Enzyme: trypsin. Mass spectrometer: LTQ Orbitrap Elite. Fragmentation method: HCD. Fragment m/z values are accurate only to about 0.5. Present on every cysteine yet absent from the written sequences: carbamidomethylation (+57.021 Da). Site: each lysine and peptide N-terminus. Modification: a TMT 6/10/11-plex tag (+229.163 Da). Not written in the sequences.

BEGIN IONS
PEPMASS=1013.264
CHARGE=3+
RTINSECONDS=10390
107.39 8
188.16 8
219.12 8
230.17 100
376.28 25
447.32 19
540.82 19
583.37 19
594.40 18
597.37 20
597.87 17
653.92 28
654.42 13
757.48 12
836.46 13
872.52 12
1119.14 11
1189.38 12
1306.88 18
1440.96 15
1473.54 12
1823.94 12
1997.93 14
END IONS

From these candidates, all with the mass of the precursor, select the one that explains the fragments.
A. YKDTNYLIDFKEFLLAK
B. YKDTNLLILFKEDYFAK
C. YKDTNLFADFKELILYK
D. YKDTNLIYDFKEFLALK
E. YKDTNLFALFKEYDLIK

Answer: B

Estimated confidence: 99%
Peaks accounted for: 376.28: y1, 447.32: y2, 540.82: b5++, 594.40: y3, 597.37: b6++, 653.92: b7++, 757.48: y4, 872.52: y5, 1306.88: b7